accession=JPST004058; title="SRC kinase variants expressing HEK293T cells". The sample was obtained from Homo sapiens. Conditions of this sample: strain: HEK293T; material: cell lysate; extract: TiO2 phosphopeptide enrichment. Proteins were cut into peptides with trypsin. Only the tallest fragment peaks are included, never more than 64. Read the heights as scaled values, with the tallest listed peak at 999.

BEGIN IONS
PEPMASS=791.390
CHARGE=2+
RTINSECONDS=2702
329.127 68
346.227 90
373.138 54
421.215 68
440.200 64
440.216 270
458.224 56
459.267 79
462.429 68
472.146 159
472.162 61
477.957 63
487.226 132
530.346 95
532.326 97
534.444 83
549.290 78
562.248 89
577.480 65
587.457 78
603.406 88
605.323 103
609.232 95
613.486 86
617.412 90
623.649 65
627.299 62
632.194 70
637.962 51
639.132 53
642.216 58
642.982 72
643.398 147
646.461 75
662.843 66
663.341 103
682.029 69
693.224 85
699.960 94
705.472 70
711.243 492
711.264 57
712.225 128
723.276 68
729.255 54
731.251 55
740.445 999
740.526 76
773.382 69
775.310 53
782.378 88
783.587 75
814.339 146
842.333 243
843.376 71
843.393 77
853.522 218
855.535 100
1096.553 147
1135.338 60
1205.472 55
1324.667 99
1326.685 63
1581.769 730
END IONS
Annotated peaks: 459.267: y4 | 643.398: y6 | 740.445: y7 | 853.522: y8 | 1096.553: y9 | 605.323: y10(2+) | 1324.667: y11 | 662.843: y11(2+) | 373.138: b3 | 729.255: b5 | 842.333: b6 | 711.243: b5-18 | 712.225: b5-17 | 814.339: a6 | 782.378: precursor-18(2+) | 1581.769: precursor | 472.146: int. DIY[Phospho] | 663.341: y11(2+)+i
Likeliest peptide: EQDIY[Phospho]LPIANVAR
Certainty: almost certain, 99%
Mods: phosphorylation on Y5
Share of listed intensity explained: 53%
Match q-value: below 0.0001